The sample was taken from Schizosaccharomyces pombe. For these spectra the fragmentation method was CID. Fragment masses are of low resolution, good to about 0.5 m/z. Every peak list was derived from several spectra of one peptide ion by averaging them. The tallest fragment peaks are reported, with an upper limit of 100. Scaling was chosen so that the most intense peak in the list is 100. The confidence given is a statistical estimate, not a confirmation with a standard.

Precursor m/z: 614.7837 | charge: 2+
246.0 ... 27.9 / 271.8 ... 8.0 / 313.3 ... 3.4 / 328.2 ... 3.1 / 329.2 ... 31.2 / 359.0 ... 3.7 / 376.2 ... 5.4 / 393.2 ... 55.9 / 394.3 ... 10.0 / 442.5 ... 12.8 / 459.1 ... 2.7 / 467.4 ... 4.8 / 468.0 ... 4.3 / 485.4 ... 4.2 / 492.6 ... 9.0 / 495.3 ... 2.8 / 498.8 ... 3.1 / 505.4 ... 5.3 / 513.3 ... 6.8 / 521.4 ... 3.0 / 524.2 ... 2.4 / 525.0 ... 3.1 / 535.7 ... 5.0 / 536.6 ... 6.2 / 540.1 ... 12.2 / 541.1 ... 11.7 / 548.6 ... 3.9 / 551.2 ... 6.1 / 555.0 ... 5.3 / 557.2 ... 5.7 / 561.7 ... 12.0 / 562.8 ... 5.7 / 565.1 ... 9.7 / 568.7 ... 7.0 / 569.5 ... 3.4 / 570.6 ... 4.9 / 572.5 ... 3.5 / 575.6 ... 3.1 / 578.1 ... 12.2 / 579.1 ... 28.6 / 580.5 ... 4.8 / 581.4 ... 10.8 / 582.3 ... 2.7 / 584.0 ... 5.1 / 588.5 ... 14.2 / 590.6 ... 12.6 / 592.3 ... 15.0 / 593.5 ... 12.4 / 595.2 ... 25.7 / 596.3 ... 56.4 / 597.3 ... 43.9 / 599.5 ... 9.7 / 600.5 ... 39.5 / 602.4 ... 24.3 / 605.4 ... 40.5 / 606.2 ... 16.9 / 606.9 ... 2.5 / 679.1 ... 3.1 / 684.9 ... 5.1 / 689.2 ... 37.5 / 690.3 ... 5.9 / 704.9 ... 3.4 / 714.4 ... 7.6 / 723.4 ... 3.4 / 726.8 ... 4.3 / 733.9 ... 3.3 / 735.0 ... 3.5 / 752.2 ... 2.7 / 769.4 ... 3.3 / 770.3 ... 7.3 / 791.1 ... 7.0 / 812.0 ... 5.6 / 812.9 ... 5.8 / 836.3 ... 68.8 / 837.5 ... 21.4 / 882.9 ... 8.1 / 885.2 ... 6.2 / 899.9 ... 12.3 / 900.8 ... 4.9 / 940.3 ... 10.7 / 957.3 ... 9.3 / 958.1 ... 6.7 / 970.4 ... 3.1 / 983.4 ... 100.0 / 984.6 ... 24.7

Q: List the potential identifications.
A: NMFFSC(+57.02)LGPR
Estimated confidence: 99%

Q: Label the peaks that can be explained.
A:
329.2 → y3
602.4 → y5
689.2 → y6
836.3 → y7
983.4 → y8
246.0 → b2
393.2 → b3
540.1 → b4
957.3 → b8
376.2 → b3-NH3
940.3 → b8-NH3
605.4 → precursor-H2O++
394.3 → b3 M+1
690.3 → y6 M+1
984.6 → y8 M+1

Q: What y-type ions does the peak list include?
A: y3, y5, y6, y7 and y8.

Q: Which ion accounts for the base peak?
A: It is y8 at m/z 983.4: the last 8 residues (FFSCLGPR), charge 1+.

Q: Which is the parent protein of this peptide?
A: Putative lysine N-acyltransferase C17G9.06c (SPBC17G9.06c, Q9UUE3), residues 324 to 333.

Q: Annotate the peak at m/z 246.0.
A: Assignment for m/z 246.0: b2, i.e. the first 2 residues (NM), charge 1+.